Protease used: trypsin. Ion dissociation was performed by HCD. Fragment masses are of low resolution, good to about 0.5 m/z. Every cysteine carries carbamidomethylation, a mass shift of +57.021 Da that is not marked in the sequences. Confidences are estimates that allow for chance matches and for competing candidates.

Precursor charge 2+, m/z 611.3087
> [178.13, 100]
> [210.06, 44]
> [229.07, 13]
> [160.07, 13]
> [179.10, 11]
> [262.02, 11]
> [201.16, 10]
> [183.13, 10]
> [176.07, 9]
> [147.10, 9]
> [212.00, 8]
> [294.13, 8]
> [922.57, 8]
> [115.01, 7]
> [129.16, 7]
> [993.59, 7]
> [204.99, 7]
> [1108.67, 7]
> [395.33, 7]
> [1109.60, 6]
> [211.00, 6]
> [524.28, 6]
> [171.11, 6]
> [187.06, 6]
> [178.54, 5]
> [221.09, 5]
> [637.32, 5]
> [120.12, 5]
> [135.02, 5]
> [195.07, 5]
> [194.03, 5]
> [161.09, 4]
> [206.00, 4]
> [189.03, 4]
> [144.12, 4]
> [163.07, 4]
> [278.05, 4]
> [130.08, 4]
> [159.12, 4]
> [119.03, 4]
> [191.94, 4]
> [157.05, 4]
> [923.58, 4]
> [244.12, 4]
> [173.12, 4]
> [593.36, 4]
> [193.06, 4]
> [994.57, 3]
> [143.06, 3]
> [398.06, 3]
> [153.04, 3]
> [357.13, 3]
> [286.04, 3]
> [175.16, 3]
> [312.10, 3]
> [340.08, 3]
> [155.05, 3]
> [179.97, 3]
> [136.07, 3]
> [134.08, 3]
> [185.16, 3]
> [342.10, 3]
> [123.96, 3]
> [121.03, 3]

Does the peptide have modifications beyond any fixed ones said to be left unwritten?
No reportable modification.

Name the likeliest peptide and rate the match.
* IDAGNNLETFK [very high, 99%]

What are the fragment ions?
120.12  F immonium
129.16  y1-H2O
147.10  y1
201.16  a2
229.07  b2
294.13  y2
357.13  b4
395.33  y3
524.28  y4
637.32  y5
922.57  y8
923.58  y8 isotope
993.59  y9
994.57  y9 isotope
1108.67  y10

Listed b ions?
b2 and b4.

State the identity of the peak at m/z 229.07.
m/z: 229.07 | Ion: b2 | Description: the first 2 residues (ID), charge 1+

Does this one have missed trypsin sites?
None present.

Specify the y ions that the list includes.
y1, y2, y3, y4, y5, y8, y9 and y10.